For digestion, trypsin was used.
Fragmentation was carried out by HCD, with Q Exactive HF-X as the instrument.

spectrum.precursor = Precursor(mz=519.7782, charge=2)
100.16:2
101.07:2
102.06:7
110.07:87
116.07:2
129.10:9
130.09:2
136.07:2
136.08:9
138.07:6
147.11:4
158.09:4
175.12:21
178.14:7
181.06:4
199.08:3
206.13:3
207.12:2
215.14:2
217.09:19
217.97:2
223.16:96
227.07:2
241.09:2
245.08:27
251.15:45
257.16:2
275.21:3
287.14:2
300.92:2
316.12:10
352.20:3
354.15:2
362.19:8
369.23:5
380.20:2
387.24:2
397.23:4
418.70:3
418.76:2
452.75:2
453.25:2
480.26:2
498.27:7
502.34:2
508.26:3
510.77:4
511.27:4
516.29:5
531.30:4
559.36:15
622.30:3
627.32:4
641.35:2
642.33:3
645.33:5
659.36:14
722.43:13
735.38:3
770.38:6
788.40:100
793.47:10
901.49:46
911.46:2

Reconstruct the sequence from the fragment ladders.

Precursor neutral mass is 1037.542 Da (m/z 519.7782, charge state 2+).

y series from the C-terminal end, starting value H2O + H+ (19.018):
y1 175.12: +156.10 = R
y? 531.30: +356.18 = unidentified residues
y? 659.36: +128.06 = Q
y? 788.40: +129.04 = E
y? 901.49: +113.09 = L/I
From: last y ion; to: whole peptide (MH+); difference: 137.06 = H

b-ion ladder, read starting at the N-terminus, from a single proton (1.007):
b2 251.15: +250.14 = possibly H + L/I (order not shown)
b3 380.20: +129.05 = E
b4 508.26: +128.06 = Q
b5 622.30: +114.04 = N
The gap from the last b ion to the whole peptide (MH+, less water) is 398.24, which corresponds to unidentified residues

Joining the ladders at b 622.30 and y 175.12: 242.14 = possibly E + L/I, or K + N (order not shown)

Together the steps give HLEQN[242.14 Da]R, with each open stretch written as its mass. L = Leu or Ile.

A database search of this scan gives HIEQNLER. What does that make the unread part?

Gap 242.14 -> LE (242.127)
Peptide mass: 1037.525 Da (calculated).

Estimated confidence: secure, 99%
Assigned peaks:
mz,ion
175.12,y1 +R
531.30,y4 +NLE
659.36,y5 +Q
788.40,y6 +E
901.49,y7 +I
251.15,b2 +HI
380.20,b3 +E
508.26,b4 +Q
622.30,b5 +N
158.09,y1-NH3
287.14,y2-NH3
641.35,y5-H2O
642.33,y5-NH3
770.38,y6-H2O
362.19,b3-H2O
223.16,a2
352.20,a3
480.26,a4
510.77,parent-H2O++
511.27,parent-NH3++
101.07,immonium Q
102.06,immonium E
110.07,immonium H